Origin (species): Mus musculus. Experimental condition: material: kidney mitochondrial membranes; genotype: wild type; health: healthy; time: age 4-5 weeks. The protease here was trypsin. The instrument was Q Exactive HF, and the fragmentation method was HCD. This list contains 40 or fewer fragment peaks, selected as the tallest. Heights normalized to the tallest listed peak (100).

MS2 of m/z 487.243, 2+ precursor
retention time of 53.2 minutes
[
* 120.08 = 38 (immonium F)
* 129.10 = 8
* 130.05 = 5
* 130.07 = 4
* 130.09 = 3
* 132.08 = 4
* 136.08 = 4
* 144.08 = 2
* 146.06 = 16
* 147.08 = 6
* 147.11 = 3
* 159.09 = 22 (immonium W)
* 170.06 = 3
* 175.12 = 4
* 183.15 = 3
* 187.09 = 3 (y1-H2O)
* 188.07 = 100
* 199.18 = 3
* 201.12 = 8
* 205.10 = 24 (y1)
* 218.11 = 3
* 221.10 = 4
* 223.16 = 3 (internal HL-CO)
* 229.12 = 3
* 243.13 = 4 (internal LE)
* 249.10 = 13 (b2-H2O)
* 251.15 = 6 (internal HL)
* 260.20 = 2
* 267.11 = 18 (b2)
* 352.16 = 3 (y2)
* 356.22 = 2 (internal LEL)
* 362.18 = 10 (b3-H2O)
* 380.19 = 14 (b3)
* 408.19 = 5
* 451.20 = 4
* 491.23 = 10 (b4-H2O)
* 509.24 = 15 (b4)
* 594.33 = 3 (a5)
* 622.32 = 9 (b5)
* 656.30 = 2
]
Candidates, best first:
- EHLELFW [0.99]
Calculated monoisotopic mass: 972.4705 Da; Measured neutral mass: 972.471 Da; Peptide ends: one end was not made by the enzyme; Residues the ladder does not order: E1-H2